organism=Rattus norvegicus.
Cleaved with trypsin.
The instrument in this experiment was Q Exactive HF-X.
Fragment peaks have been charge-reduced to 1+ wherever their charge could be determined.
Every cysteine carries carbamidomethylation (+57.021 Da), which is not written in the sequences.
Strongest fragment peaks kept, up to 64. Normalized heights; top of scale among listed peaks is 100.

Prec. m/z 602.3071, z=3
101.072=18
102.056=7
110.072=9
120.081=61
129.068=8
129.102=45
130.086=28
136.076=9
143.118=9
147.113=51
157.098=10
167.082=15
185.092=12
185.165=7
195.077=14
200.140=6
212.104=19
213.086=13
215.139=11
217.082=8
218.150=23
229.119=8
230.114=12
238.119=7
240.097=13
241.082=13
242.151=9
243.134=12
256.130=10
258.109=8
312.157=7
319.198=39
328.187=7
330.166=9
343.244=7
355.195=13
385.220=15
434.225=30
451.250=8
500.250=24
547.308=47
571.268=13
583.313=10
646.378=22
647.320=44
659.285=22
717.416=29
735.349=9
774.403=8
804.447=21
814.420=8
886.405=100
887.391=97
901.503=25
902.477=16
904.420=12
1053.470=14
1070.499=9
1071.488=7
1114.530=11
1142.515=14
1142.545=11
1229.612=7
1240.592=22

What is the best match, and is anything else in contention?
{"QEFDRLDPSAVLDTAK": "very strong"}

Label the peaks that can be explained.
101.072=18 a1
102.056=7 E immonium
110.072=9 unknown
120.081=61 F immonium
129.068=8 unknown
129.102=45 y1-18
130.086=28 y1-17
136.076=9 unknown
143.118=9 unknown
147.113=51 y1
157.098=10 int PS-28
167.082=15 int PS-18
185.092=12 int PS
185.165=7 unknown
195.077=14 unknown
200.140=6 y2-18
212.104=19 unknown
213.086=13 int DP
215.139=11 unknown
217.082=8 int DT
218.150=23 y2
229.119=8 int LD
230.114=12 a2
238.119=7 int PSA-18
240.097=13 b2-18
241.082=13 b2-17
242.151=9 unknown
243.134=12 unknown
256.130=10 int PSA
258.109=8 b2
312.157=7 int LDT-18
319.198=39 y3
328.187=7 int VLD
330.166=9 int LDT
343.244=7 unknown
355.195=13 int PSAV
385.220=15 int DRL
434.225=30 y4
451.250=8 y9^2
500.250=24 y10-17^2
547.308=47 y5
571.268=13 b10-18^2
583.313=10 int PSAVLD
646.378=22 y6
647.320=44 unknown
659.285=22 b5-17
717.416=29 y7
735.349=9 b13-17^2
774.403=8 y14^2
804.447=21 y8
814.420=8 unknown
886.405=100 b7-18
887.391=97 b7-17
901.503=25 y9
902.477=16 unknown
904.420=12 b7
1053.470=14 unknown
1070.499=9 b9-18
1071.488=7 unknown
1114.530=11 unknown
1142.515=14 b10-17
1142.545=11 unknown
1229.612=7 unknown
1240.592=22 b11-18